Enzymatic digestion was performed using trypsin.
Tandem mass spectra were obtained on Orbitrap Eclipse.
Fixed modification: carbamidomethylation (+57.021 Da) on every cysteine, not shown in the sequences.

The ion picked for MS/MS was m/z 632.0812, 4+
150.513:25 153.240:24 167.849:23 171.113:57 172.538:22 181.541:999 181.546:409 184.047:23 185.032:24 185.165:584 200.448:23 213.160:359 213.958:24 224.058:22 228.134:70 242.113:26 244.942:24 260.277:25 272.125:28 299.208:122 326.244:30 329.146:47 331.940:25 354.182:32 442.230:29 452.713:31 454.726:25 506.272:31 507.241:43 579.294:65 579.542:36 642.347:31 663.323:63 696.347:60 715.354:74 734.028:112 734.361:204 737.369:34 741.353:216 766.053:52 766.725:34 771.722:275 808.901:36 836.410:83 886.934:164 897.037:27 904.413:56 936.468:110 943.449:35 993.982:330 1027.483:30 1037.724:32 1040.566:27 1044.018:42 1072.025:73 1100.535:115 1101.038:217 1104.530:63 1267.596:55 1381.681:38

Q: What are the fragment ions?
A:
int LG: 171.113
a_2: 185.165
b_2: 213.160
int LGG: 228.134
int GVD: 272.125
b_3: 326.244
int GGVD: 329.146
y_8^2: 452.713
y_5: 507.241
y_21^3: 734.028
y_21^3 M+1: 734.361
y_7: 741.353
y_22^3: 771.722
y_15^2: 836.410
y_16^2: 886.934
y_8: 904.413
y_17^2: 936.468
y_18^2: 993.982
y_20^2: 1072.025
y_21^2: 1100.535
y_21^2 M+1: 1101.038
y_10: 1104.530
y_11: 1267.596

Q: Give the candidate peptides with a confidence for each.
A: LVLGGVDVTGPHLYSIYPHGSTDK (confidence 0.99)

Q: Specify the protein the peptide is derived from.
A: Proteasome subunit beta type-7 (PSMB7, Q99436), residues 141 to 164.

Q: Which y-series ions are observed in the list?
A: y5, y7, y8, y10, y11, y15, y16, y17, y18, y20, y21 and y22.

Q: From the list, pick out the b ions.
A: b2 and b3.

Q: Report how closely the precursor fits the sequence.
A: Computed m/z 632.0813, giving -0.2 ppm error.